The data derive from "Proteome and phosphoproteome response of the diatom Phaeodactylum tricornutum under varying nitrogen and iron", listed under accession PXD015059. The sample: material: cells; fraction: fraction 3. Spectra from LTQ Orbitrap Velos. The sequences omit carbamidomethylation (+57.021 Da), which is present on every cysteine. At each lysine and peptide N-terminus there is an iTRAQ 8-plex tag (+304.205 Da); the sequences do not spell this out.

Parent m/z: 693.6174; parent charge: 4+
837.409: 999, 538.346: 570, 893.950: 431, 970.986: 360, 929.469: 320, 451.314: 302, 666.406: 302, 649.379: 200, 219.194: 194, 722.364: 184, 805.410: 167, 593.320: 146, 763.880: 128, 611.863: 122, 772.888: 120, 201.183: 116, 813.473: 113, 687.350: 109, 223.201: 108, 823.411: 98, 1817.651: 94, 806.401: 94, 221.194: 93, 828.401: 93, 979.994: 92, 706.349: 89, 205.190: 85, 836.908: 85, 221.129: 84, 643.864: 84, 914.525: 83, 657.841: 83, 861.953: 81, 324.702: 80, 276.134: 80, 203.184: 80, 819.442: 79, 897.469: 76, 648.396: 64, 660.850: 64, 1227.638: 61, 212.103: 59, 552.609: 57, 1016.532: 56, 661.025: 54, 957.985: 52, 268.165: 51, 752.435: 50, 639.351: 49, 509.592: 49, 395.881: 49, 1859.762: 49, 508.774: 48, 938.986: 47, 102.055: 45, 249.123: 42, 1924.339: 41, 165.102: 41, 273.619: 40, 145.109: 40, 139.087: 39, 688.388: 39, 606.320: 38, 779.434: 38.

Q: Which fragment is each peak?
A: 451.314 [y1], 538.346 [y2], 666.406 [y3], 813.473 [y4], 914.525 [y5], 593.320 [b5²⁺], 657.841 [b6²⁺], 722.364 [b7²⁺], 772.888 [b8²⁺], 837.409 [b9²⁺], 893.950 [b10²⁺], 929.469 [b11²⁺], 979.994 [b12²⁺], 648.396 [y3-H2O], 649.379 [y3-NH3], 324.702 [y3-H2O²⁺], 763.880 [b8-H2O²⁺], 828.401 [b9-H2O²⁺], 970.986 [b12-H2O²⁺], 221.129 [internal TF-CO], 249.123 [internal TF], 276.134 [internal FQ], 102.055 [immonium E]

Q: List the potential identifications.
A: GEKM(ox)DEETELATFQSK, probability 99%

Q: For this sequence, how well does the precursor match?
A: From the calculated m/z, 693.6189, an error of -2.1 ppm follows.

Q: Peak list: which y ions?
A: y1, y2, y3, y4 and y5.

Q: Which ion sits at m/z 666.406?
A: Identity of m/z 666.406: y3 - the last 3 residues (QSK), charge 1+.